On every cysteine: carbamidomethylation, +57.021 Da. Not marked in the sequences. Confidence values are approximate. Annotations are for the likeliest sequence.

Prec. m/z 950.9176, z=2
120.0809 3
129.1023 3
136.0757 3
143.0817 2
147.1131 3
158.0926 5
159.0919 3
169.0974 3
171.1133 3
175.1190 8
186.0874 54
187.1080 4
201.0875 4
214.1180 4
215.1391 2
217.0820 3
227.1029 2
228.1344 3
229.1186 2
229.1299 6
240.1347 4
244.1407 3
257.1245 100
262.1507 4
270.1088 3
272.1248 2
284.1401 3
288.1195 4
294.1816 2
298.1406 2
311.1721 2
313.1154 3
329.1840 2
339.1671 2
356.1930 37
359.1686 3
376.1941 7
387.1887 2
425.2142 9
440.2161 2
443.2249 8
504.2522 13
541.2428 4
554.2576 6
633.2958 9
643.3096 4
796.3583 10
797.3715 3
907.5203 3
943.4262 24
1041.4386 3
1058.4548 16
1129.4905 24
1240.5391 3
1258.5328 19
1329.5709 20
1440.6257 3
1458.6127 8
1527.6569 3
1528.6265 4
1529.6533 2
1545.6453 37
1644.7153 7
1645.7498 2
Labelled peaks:
imm(F): 120.0809
imm(Y): 136.0757
int AA: 143.0817
a2: 158.0926
int VS-H2O: 169.0974
int AV: 171.1133
y1: 175.1190
b2: 186.0874
int VS: 187.1080
int EA: 201.0875
int SE: 217.0820
a3: 229.1299
y2-H2O: 244.1407
b3: 257.1245
y2: 262.1507
int SEA-H2O: 270.1088
int AEA: 272.1248
int SEA: 288.1195
int AAVS: 329.1840
b4: 356.1930
y3-NH3: 359.1686
y3: 376.1941
int AVSE: 387.1887
b5-H2O: 425.2142
b5: 443.2249
y4: 504.2522
b6-H2O: 554.2576
y5: 633.2958
b7: 643.3096
y6: 796.3583
y7: 943.4262
y8: 1058.4548
y9: 1129.4905
y10: 1258.5328
y11: 1329.5709
y12: 1458.6127
y13-NH3: 1528.6265
y13: 1545.6453
y14: 1644.7153
What it could be:
#1 [Carbamyl]-AAAVSEAEADFYEQNSR: 0.99
Modifications: carbamylation on the N-terminus | Chemical formula: C79H117N23O32 | Monoisotopic mass: 1899.8235 Da | Error: -1.5 ppm | Matched intensity: 88% | Backbone bonds with an ion: 15 of 16 | Protein: Alpha-N-acetylglucosaminidase (NAGLU, P54802) | Protein positions: 627-643 | Residues the ladder does not order: A1-A2

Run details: The sample under study is from Homo sapiens. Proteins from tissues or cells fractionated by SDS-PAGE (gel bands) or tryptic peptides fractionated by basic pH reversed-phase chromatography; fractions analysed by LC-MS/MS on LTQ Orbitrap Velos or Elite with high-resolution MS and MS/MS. Digestion of the proteins employed trypsin. Fragmentation was done with HCD.